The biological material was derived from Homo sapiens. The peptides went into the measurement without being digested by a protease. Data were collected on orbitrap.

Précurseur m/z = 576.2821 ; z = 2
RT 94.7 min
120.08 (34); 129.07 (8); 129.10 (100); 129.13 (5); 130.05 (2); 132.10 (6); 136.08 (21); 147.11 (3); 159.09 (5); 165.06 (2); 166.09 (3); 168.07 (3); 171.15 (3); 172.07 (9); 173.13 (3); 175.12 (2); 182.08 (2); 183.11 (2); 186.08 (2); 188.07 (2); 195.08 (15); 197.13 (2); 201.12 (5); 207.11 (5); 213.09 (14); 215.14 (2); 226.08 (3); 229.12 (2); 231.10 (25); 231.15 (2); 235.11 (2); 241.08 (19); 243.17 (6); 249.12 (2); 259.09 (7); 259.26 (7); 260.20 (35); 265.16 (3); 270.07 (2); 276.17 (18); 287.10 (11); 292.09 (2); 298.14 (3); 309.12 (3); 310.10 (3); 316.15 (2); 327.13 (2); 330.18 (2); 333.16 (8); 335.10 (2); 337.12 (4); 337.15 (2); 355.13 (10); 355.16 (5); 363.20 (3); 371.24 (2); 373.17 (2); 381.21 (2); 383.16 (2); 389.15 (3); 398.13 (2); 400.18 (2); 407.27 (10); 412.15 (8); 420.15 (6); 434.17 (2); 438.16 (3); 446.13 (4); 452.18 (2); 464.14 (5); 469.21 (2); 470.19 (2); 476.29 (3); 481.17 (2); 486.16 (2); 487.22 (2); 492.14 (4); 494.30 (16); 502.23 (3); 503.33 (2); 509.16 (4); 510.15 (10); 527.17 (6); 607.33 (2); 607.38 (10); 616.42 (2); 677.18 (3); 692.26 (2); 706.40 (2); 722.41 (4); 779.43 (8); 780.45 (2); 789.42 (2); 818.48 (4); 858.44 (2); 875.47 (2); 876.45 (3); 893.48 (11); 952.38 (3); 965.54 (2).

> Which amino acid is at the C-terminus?
That is leucine or isoleucine (L/I).

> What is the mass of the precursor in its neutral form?
Multiplying (m/z − 1.00728) by 2 gives a neutral mass of 1150.550 Da.

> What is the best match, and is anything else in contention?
{"EENGDLSFKL": "high"}

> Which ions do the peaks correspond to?
y2 (260.20); Imm-F (120.08); a2 (231.10); b2-H2O (241.08); y4 (494.30); y8 (893.48); internal-NGD (287.10); y5 (607.38); b3-H2O (355.13); y3 (407.27); y7 (779.43); b4-H2O (412.15); b2 (259.09); y1 (132.10); b5-H2O (527.17); y2-NH3 (243.17); y6 (722.41); internal-SFK (363.20); y8-NH3 (876.45); y4-H2O (476.29); internal-DLS-H2O (298.14); internal-GDLS (373.17); internal-DLS (316.15); y7-H2O^2 (381.21); internal-NGDL (400.18); y8-H2O (875.47)

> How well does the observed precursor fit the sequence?
The mass error is -0.8 ppm, as the calculated m/z is 576.2826.

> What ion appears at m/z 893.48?
You are looking at y8 at m/z 893.48, which corresponds to the last 8 residues (NGDLSFKL), charge 1+.

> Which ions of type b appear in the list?
b2.